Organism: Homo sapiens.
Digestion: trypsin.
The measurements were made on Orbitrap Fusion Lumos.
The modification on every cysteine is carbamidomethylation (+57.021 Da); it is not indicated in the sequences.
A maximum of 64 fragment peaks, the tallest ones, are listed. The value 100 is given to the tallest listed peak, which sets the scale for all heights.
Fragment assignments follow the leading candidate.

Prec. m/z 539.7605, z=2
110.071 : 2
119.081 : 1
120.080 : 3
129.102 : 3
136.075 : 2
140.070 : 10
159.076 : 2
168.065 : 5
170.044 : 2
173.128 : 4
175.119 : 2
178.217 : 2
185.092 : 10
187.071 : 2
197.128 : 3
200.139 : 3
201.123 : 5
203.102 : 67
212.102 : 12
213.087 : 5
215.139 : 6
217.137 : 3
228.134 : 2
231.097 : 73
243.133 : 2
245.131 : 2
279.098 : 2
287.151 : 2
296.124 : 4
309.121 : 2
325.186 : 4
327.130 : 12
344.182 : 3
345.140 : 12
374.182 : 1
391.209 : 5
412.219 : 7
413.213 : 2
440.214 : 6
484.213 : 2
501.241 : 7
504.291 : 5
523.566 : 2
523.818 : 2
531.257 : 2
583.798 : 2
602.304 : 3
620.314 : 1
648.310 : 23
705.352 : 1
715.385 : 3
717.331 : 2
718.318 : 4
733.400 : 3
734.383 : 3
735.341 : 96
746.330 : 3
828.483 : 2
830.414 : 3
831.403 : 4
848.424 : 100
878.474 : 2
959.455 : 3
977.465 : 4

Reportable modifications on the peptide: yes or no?
No modification to report.

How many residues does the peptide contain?
Number of residues: 9.

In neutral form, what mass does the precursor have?
In daltons, 1077.506, from (m/z − 1.00728) × 2.

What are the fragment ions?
{"345.140": "y3", "501.241": "y4", "648.310": "y5", "735.341": "y6", "848.424": "y7", "977.465": "y8", "231.097": "b2", "344.182": "b3", "734.383": "b6", "327.130": "y3-18", "484.213": "y4-17", "717.331": "y6-18", "718.318": "y6-17", "830.414": "y7-18", "831.403": "y7-17", "959.455": "y8-18", "213.087": "b2-18", "203.102": "a2", "173.128": "int. IS-28", "201.123": "int. IS", "212.102": "int. PN", "215.139": "int. EI-28", "243.133": "int. EI", "391.209": "int. SFR", "504.291": "int. ISFR", "120.080": "immonium F"}

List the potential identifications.
* TEISFRPND (0.99)

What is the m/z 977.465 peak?
m/z 977.465, ion y8, the last 8 residues (EISFRPND), charge 1+.

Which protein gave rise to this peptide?
Sodium/potassium-transporting ATPase subunit beta-1 (ATP1B1, P05026), residues 86 to 94.